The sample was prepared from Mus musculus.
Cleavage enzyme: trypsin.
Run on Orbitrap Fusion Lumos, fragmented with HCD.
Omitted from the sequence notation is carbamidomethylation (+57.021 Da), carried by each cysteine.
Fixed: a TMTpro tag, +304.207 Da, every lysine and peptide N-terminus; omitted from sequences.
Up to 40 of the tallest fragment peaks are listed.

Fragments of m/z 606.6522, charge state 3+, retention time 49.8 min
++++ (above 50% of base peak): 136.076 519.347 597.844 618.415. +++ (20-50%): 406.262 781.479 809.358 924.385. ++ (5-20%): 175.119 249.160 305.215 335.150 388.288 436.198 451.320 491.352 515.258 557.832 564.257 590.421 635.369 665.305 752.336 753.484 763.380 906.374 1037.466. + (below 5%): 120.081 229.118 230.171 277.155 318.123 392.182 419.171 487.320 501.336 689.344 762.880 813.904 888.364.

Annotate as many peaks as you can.
175.119 (y1 +R), 335.150 (y2 +C), 436.198 (y3 +T), 564.257 (y4 +Q), 665.305 (y5 +T), 752.336 (y6 +S), 809.358 (y7 +G), 924.385 (y8 +D), 1037.466 (y9 +L), 406.262 (b1 +T), 519.347 (b2 +I), 618.415 (b3 +V), 781.479 (b4 +Y), 318.123 (y2-NH3), 419.171 (y3-NH3), 906.374 (y8-H2O), 501.336 (b2-H2O), 491.352 (a2), 590.421 (a3), 753.484 (a4), 229.118 (LD internal), 249.160 (YL-CO internal), 277.155 (YL internal), 392.182 (YLD internal), 136.076 (Imm-Y), 305.215 (tag ion)

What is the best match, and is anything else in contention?
TIVYLDGSTQTCR
Conf.: 99%
Other contenders: -

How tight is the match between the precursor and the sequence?
m/z (calc) = 606.6511; error = +1.9 ppm.

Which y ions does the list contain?
y1, y2, y3, y4, y5, y6, y7, y8 and y9.